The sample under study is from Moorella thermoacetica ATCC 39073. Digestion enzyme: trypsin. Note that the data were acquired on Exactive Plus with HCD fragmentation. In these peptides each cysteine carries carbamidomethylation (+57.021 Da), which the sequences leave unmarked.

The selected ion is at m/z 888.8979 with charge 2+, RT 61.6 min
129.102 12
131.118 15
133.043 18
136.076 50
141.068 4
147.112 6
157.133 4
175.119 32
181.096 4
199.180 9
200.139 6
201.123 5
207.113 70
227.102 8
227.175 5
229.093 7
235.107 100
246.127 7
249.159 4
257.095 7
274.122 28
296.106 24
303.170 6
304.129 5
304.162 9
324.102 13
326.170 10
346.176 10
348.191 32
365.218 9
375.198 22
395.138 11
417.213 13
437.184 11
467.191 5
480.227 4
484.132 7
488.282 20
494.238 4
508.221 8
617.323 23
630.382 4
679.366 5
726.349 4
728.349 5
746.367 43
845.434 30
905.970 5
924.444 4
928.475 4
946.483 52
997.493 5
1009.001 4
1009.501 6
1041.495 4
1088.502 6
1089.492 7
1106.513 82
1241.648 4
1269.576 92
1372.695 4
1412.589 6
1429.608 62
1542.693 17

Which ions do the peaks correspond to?
m/z 133.043: immonium C(cam)
m/z 136.076: immonium Y
m/z 175.119: y1
m/z 201.123: int TV
m/z 207.113: a2
m/z 235.107: b2
m/z 246.127: int LC-CO
m/z 274.122: int LC
m/z 296.106: int CY-CO
m/z 304.162: y2
m/z 324.102: int CY
m/z 348.191: b3
m/z 375.198: y3
m/z 437.184: int YLC
m/z 480.227: a4
m/z 484.132: int CYC
m/z 488.282: y4
m/z 508.221: b4
m/z 617.323: y5
m/z 728.349: y6-H2O
m/z 746.367: y6
m/z 845.434: y7
m/z 928.475: y8-H2O
m/z 946.483: y8
m/z 1088.502: y9-H2O
m/z 1089.492: y9-NH3
m/z 1106.513: y9
m/z 1269.576: y10
m/z 1412.589: y11-NH3
m/z 1429.608: y11
m/z 1542.693: y12

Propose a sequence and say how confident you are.
AYLCYCTVEELAER - very strong, 99%

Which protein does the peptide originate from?
Glutamate--tRNA ligase (gltX, Q2RJE3), residues 104 to 117; the same sequence is also encoded elsewhere (other genes: 1).

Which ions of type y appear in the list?
y1, y2, y3, y4, y5, y6, y7, y8, y9, y10, y11 and y12.

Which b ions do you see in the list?
b2, b3 and b4.